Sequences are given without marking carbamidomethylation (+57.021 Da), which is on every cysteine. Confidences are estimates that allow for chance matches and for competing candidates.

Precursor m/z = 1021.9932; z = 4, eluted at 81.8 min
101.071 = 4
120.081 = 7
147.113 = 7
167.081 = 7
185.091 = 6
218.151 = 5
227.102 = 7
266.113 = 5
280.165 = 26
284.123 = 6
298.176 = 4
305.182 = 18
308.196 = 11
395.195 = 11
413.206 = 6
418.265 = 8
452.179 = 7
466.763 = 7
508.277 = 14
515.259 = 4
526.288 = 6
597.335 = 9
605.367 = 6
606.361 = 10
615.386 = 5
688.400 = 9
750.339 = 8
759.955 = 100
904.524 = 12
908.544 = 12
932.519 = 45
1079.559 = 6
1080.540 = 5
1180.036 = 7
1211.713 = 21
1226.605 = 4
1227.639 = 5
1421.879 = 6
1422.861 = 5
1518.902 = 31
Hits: {"EGPEGANLFIYHLPQEFGDQDILQM[Oxidation]FM[Oxidation]PFGNVISAK": "90%"}
PTMs: oxidation on M25 and oxidation on M27; Formula: C186H274N44O56S2; Monoisotopic mass: 4083.9387 Da; Mass error: +1.2 ppm; Explained intensity: 31%; Bonds covered: 8 of 35; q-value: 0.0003; Protein match: CUGBP Elav-like family member 2 (Celf2, Q9Z0H4); Location: 418-453; Species: Mus musculus
Matched peaks: 101.071 (Imm-Q), 120.081 (Imm-F), 147.113 (y1), 218.151 (y2), 266.113 (b3-H2O), 284.123 (b3), 305.182 (y3), 418.265 (y4), 452.179 (b5-H2O), 466.763 (y9(2+)), 515.259 (internal PFGNV), 688.400 (y7), 750.339 (b8-H2O), 932.519 (y9), 1079.559 (y10)

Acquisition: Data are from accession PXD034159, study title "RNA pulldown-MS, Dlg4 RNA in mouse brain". The sample originates from Mus musculus. Experimental condition: material: brain lysate; extract: RNA pulldown eluate (biotin elution). Digest: trypsin. The spectra were recorded on Q Exactive HF.